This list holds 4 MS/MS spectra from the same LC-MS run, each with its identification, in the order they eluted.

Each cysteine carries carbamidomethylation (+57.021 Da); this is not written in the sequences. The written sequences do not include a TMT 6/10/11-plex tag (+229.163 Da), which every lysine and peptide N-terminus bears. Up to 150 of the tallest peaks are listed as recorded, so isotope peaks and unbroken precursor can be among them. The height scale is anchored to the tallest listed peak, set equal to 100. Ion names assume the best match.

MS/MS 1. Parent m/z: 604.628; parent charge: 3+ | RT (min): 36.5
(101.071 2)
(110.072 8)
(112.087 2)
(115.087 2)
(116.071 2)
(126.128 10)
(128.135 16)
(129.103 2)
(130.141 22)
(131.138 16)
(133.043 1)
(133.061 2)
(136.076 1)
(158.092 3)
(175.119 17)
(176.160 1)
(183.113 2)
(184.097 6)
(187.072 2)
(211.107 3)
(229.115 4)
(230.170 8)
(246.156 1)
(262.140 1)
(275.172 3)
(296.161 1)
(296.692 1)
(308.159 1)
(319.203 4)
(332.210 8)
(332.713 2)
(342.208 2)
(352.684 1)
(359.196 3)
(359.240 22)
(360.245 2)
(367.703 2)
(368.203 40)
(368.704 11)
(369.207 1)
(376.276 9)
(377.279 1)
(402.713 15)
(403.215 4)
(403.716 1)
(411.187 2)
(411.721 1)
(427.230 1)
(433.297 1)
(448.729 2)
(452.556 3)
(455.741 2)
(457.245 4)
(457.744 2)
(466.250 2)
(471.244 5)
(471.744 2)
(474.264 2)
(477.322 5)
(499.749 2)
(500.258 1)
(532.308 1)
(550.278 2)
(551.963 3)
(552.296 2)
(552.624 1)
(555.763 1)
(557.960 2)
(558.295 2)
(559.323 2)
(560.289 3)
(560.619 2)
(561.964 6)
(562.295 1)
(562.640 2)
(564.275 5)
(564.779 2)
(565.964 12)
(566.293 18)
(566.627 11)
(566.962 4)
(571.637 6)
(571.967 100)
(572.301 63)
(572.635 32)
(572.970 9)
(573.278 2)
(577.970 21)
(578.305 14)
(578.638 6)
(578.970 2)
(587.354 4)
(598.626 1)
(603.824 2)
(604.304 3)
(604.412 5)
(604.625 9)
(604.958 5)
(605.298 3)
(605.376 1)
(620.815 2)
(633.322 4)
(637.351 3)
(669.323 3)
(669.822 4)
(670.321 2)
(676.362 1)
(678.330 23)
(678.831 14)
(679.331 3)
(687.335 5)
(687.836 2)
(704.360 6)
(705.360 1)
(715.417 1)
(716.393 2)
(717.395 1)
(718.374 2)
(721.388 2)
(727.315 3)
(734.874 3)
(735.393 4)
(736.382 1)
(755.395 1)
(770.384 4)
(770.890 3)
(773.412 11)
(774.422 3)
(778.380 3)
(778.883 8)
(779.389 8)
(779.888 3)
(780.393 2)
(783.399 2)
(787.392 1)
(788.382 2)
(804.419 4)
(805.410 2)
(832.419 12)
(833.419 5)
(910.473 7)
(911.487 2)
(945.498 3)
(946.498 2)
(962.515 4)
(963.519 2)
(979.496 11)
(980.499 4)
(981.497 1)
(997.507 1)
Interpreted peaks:
y_1 +R	175.119
y_2 +A	246.156
y_3 +L	359.240
y_4 +D	474.264
y_5 +L	587.354
y_6 +E	716.393
y_7 +G	773.412
y_8 +H	910.473
y_8 2+	455.741
b_2 2+ +YR	275.172
b_4 +AD	735.393
b_4 2+	368.203
b_10 2+	727.315
y_1-NH3	158.092
y_3-NH3	342.208
y_4-NH3	457.245
y_7-H2O	755.395
y_9-H3PO4	979.496
b_2-NH3	532.308
b_4-NH3	718.374
b_4-H2O 2+	359.196
b_5-H3PO4	804.419
b_5-H3PO4 2+	402.713
b_6-H3PO4 2+	471.244
b_7-H3PO4 2+	499.749
b_8-H3PO4 2+	564.275
b_9-H3PO4 2+	620.815
b_10-H3PO4 2+	678.330
b_11-H3PO4 2+	734.874
b_12-H3PO4 2+	770.384
p-H3PO4 3+	571.967
p-H2O 3+	598.626
p 3+	604.625
internal-AD	187.072
H immonium	110.072
R-NH3 immonium	112.087
Y immonium	136.076
intact tag	230.170
reporter	126.128
reporter	128.135
reporter	130.141
reporter	131.138
y_3 M+1	360.245
b_4 2+ M+1	368.704
b_4 2+ M+2	369.207
b_5-H3PO4 2+ M+1	403.215
b_5-H3PO4 2+ M+2	403.716
b_6-H3PO4 2+ M+1	471.744
b_8-H3PO4 2+ M+1	564.779
p-H3PO4 3+ M+1	572.301
p-H3PO4 3+ M+2	572.635
p-H3PO4 3+ M+3	572.970
p 3+ M+1	604.958
p 3+ M+2	605.298
b_10-H3PO4 2+ M+1	678.831
b_10-H3PO4 2+ M+2	679.331
y_6 M+1	717.395
b_12-H3PO4 2+ M+1	770.890
y_7 M+1	774.422
y_9-H3PO4 M+1	980.499
y_9-H3PO4 M+2	981.497
Call: YRADS[Phospho]HGELDLAR, very high

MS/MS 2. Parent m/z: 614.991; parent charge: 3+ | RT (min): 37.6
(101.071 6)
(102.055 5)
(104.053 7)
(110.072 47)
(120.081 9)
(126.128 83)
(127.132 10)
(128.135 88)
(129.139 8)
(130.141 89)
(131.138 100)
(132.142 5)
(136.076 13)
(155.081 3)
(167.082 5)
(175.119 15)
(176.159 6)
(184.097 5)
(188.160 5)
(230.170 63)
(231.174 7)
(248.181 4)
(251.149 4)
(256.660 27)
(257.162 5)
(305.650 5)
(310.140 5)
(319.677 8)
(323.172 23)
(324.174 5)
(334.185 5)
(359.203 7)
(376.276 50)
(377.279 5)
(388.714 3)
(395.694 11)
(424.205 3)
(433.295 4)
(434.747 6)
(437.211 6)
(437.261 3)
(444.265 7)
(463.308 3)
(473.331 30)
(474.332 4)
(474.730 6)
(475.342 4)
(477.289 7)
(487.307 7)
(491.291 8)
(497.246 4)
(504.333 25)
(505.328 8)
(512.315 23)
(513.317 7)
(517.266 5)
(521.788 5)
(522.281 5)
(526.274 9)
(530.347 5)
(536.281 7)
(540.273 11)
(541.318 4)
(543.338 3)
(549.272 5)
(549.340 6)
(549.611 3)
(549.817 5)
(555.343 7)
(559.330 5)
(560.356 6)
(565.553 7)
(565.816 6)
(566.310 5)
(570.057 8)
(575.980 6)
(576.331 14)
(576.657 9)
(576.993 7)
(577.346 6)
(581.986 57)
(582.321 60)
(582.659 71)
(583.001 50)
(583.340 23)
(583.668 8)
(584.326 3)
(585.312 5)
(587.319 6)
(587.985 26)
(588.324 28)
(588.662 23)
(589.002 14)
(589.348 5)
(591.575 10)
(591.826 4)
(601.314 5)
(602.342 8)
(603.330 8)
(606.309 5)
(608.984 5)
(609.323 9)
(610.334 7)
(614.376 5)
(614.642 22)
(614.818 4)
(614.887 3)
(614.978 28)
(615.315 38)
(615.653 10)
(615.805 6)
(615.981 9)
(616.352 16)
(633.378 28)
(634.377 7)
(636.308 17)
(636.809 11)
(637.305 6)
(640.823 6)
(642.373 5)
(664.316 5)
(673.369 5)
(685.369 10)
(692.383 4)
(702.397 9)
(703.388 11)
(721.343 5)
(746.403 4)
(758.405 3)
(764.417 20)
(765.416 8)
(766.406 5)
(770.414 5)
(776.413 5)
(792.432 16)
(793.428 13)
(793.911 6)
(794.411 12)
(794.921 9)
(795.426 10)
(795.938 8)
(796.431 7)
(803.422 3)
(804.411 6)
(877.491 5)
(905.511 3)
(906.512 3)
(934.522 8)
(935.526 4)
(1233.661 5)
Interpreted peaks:
y_1 +K	376.276
y_2 +Q	504.333
y_3 +E	633.378
y_4 +M	764.417
y_5 +L	877.491
y_6 +G	934.522
y_9 +PTT	1233.661
b_3 2+ +RGS[Phospho]	305.650
b_8 2+	540.273
y_2-NH3	487.307
y_4-H2O	746.403
b_3-H3PO4	512.315
b_3-H3PO4 2+	256.660
b_5-H2O 2+	395.694
b_7-H3PO4 2+	434.747
b_7-H2O 2+	474.730
b_8-H3PO4 2+	491.291
b_11-H3PO4 2+	685.369
p-H2O 3+	608.984
p-NH3 3+	609.323
Q immonium	101.071
E immonium	102.055
M immonium	104.053
intact tag	230.170
reporter	126.128
reporter	127.132
reporter	128.135
reporter	129.139
reporter	130.141
reporter	131.138
reporter M+1	132.142
intact tag M+1	231.174
b_3-H3PO4 2+ M+1	257.162
y_1 M+1	377.279
b_3-H3PO4 M+1	513.317
y_3 M+1	634.377
y_4 M+1	765.416
y_6 M+1	935.526
Call: RGS[Phospho]PTTGLMEQK, very high

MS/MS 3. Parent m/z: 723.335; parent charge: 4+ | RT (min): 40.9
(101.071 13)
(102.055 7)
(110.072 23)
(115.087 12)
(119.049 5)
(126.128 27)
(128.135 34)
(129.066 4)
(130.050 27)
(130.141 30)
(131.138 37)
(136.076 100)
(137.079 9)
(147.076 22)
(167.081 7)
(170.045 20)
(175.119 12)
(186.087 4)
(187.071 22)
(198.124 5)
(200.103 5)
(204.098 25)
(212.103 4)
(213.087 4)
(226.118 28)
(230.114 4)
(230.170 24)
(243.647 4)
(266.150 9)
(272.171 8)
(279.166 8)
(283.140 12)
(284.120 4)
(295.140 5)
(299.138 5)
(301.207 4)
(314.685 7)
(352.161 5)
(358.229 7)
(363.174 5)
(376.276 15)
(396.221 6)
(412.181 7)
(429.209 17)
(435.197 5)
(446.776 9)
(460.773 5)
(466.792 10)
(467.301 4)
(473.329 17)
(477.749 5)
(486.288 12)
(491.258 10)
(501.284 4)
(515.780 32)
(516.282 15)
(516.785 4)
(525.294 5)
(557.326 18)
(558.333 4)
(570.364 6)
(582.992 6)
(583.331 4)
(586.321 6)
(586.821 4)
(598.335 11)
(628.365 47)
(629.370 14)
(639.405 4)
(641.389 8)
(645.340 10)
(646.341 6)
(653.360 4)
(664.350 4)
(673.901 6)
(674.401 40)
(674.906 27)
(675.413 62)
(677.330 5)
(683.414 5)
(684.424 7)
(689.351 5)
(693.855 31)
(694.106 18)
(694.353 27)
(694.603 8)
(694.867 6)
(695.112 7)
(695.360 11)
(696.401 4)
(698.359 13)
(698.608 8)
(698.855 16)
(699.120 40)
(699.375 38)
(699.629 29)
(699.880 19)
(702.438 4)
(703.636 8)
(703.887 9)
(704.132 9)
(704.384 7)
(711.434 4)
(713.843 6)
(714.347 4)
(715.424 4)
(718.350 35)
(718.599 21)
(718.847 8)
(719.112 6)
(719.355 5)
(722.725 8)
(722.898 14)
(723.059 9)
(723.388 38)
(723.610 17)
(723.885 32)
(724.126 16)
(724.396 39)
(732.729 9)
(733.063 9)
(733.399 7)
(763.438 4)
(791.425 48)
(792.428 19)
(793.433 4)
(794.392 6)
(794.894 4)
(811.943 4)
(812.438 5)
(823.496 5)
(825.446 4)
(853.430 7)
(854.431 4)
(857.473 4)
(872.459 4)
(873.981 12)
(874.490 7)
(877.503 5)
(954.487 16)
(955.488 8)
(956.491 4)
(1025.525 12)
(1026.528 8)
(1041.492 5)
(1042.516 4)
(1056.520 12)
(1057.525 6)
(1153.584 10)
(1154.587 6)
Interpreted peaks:
y_1 +Q	147.076
y_2 +G	204.098
y_4 +PQ	429.209
y_10	1056.520
b_1 +Q	358.229
b_2 +Q	486.288
b_3 +A	557.326
b_4 +A	628.365
b_5 +Y	791.425
b_6 +Y	954.487
b_7 +A	1025.525
b_8 +Q	1153.584
y_1-H2O	129.066
y_2-H2O	186.087
y_2-NH3	187.071
y_4-NH3	412.181
y_7-NH3	677.330
internal-PPA	266.150
internal-PQG	283.140
internal-PPAPQ	491.258
Q immonium	101.071
H immonium	110.072
Y immonium	136.076
intact tag	230.170
reporter	126.128
reporter	128.135
reporter	130.141
reporter	131.138
Y immonium M+1	137.079
b_3 M+1	558.333
b_4 M+1	629.370
b_5 M+1	792.428
b_5 M+2	793.433
b_6 M+1	955.488
b_6 M+2	956.491
b_7 M+1	1026.528
y_10 M+1	1057.525
b_8 M+1	1154.587
Call: QQAAYYAQTS[Phospho]PQGMPQHPPAPQGQ, high; else QQAAYYAQT[Phospho]SPQGMPQHPPAPQGQ, very low

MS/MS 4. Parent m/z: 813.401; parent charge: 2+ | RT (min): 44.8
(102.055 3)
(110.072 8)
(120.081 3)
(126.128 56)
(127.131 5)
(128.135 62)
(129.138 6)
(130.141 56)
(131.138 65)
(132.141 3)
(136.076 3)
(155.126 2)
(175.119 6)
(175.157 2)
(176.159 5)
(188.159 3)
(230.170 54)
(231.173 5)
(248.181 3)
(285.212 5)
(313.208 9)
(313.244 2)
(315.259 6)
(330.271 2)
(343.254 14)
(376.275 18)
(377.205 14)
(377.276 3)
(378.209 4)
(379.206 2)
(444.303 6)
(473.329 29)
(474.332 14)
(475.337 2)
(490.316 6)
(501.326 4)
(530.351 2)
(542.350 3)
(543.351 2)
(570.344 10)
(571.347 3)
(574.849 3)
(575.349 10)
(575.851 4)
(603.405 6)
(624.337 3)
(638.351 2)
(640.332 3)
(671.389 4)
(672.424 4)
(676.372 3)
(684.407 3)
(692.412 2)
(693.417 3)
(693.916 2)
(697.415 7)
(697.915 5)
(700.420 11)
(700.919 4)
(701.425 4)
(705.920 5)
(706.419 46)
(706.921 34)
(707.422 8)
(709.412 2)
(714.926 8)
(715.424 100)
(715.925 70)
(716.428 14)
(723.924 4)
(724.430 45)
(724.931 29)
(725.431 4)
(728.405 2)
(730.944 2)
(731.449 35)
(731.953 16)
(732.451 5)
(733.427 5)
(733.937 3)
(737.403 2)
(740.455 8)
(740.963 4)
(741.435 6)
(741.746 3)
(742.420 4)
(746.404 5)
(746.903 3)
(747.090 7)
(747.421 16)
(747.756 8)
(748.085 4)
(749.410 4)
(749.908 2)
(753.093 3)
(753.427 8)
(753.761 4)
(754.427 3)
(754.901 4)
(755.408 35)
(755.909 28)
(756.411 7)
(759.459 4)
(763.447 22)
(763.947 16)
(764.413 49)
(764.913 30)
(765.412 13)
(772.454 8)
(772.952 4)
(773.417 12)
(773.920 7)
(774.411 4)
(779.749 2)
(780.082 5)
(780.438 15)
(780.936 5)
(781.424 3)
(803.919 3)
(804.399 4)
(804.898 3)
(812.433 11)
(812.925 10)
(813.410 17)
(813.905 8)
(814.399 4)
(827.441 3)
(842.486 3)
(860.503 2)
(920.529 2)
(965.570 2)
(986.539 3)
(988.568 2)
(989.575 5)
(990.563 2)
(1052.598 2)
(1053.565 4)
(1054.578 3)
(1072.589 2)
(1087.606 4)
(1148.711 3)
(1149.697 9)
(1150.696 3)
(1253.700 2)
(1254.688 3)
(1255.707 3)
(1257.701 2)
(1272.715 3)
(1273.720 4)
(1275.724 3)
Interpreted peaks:
y_1 +K	376.275
y_2 +N	490.316
y_3 +L	603.405
b_1 +L	343.254
b_2 +T	444.303
b_3 +G	501.326
y_4-H3PO4	672.424
y_5-H3PO4	759.459
y_6-H3PO4	860.503
b_4-H3PO4	570.344
b_5-H3PO4	671.389
a_1	315.259
a_3	473.329
p-H3PO4 2+	764.413
p-H2O 2+	804.399
intact tag	230.170
reporter	126.128
reporter	127.131
reporter	128.135
reporter	129.138
reporter	130.141
reporter	131.138
reporter M+1	132.141
intact tag M+1	231.173
y_1 M+1	377.276
a_3 M+1	474.332
a_3 M+2	475.337
b_4-H3PO4 M+1	571.347
p-H3PO4 2+ M+1	764.913
p-H3PO4 2+ M+2	765.412
p-H2O 2+ M+1	804.898
Call: LTGS[Phospho]TSS[Phospho]LNK, high; else LTGS[Phospho]TS[Phospho]SLNK, very low

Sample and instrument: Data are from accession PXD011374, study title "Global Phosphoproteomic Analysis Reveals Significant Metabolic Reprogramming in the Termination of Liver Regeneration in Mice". Sampled organism(s): Mus musculus. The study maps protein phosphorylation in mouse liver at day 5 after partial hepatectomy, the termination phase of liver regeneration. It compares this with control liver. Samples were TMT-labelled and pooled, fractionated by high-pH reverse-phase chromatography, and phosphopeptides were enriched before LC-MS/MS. Recorded for this sample: material: liver; extract: phosphopeptides (IMAC enrichment). Proteolysis was carried out with trypsin. Mass spectrometer: Q Exactive Plus. Fragmentation method: HCD.